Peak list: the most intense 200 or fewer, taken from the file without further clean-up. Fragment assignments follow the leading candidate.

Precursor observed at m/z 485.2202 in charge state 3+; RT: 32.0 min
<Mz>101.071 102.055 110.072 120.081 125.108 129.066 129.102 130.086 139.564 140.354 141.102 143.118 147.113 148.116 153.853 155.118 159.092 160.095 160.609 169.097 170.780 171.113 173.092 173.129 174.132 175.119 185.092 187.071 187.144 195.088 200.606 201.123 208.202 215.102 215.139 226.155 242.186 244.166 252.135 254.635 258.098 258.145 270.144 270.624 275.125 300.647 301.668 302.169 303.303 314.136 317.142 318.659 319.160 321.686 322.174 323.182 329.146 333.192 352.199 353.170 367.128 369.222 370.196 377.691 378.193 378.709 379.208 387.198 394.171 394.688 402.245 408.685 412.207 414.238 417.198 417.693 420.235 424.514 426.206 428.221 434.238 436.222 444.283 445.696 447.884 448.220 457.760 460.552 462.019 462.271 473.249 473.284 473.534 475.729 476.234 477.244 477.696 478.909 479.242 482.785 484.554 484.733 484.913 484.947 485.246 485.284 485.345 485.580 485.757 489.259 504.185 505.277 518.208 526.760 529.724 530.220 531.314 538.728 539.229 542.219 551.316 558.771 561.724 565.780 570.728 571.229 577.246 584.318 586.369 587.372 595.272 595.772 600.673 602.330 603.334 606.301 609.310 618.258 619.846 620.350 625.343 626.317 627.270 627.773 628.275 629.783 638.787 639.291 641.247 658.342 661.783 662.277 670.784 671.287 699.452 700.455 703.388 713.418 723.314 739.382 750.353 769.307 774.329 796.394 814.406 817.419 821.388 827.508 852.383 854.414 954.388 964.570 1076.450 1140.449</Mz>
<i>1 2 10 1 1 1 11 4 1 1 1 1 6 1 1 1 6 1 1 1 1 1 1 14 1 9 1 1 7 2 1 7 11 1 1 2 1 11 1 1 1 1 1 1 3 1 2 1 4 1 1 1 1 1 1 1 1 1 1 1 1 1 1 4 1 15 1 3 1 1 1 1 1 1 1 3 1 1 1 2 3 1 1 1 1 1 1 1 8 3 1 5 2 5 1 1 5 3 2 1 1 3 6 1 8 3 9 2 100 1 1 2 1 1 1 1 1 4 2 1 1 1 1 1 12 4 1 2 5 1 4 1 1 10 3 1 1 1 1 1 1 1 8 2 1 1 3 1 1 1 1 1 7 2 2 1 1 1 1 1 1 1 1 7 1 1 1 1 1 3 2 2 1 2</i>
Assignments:
mz,ion
367.128,y4
504.185,y5 +H
641.247,y6 +H
769.307,y7 +Q
954.388,y9 +GQ
477.696,y9²⁺
542.219,y10²⁺ +E
1140.449,y11 +G
570.728,y11²⁺
627.270,y12²⁺ +I
670.784,y13²⁺ +S
201.123,b2 +LS
577.246,y6-CH4SO
445.696,y9-CH4SO²⁺
1076.450,y11-CH4SO
538.728,y11-CH4SO²⁺
561.724,y11-H2O²⁺
595.272,y12-CH4SO²⁺
618.258,y12-H2O²⁺
638.787,y13-CH4SO²⁺
661.783,y13-H2O²⁺
662.277,y13-NH3²⁺
796.394,b8-NH3
173.129,a2
258.145,internal SIG
101.071,imm. Q
102.055,imm. E
110.072,imm. H
174.132,a2+i
539.229,y11-CH4SO²⁺+i
571.229,y11²⁺+i
595.772,y12-CH4SO²⁺+i
627.773,y12²⁺+i
628.275,y12²⁺+2i
639.291,y13-CH4SO²⁺+i
671.287,y13²⁺+i
Ranking: {"LSIGEGQQHHM[+15.9949]GGS": 0.98}
Modifications: oxidation on M11 | Molecular formula: C58H92N20O22S | Calculated monoisotopic mass: 1452.6416 Da | Mass error: -1.9 ppm | Cleavages seen: 9 of 13 | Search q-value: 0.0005 | Organism: Mus musculus | Order not fixed by the main ion series: G6-Q7, M11-S14

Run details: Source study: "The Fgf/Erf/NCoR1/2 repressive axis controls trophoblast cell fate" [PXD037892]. Source organism: Mus musculus. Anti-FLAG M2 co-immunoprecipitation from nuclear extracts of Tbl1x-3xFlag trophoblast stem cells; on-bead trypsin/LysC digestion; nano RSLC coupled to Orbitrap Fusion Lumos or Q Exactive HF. The sample: strain: TSGFP trophoblast stem cell line; material: trophoblast stem cells; genotype: Tbl1x-3xFlag overexpression; treatment: PD0325901; dose: 3 µM; extract: anti-FLAG co-immunoprecipitation of nuclear extract, on-bead digest; method: Q Exactive HF. enzyme=trypsin. The spectra were recorded with HCD fragmentation.